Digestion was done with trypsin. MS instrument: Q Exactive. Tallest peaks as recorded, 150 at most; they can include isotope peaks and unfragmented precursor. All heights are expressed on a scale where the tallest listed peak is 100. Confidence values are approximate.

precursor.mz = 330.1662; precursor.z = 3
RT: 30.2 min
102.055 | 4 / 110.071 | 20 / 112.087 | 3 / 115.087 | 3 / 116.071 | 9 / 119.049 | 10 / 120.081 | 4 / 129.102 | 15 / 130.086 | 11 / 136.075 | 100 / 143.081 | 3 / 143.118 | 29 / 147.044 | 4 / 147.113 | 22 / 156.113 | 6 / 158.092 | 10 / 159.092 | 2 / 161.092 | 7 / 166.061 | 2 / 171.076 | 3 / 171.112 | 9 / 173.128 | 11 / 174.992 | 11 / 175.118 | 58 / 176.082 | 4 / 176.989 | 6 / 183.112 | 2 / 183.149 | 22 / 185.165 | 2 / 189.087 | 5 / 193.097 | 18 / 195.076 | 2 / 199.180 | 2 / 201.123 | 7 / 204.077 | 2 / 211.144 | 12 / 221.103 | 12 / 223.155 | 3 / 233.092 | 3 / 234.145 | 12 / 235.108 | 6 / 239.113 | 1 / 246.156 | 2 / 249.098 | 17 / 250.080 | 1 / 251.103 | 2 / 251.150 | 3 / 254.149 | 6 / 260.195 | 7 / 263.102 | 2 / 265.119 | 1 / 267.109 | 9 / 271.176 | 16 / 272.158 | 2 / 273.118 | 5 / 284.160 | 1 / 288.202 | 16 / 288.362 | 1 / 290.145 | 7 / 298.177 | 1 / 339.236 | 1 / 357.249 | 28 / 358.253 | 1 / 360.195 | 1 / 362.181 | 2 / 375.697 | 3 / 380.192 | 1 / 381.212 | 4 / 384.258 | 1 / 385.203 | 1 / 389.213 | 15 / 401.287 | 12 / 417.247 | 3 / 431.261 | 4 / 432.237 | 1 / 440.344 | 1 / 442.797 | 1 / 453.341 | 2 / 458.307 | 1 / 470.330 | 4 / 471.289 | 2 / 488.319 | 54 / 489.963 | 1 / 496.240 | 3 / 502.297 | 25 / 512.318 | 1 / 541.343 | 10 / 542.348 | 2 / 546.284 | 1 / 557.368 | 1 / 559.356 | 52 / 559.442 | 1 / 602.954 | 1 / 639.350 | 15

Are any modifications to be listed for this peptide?
Nope.

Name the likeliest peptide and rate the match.
GYEHLVDR, probability 99%

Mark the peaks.
Imm-Y 136.075
y1 175.118
y4 502.297
Imm-H 110.071
a2 193.097
y5 639.350
y3 389.213
y1-NH3 158.092
y2 290.145
y2-NH3 273.118
Imm-E 102.055
Imm-R-NH3 112.087
y6-H2O 2+ 375.697
int(EHL-H2O) 362.181
int(EHL) 380.192

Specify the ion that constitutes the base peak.
The peak at m/z 136.075 comes from Imm-Y, that is, the immonium ion of tyrosine.

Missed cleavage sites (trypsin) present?
No site was missed.

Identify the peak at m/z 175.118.
m/z 175.118 is identified as y1, representing the last residue (R), charge 1+.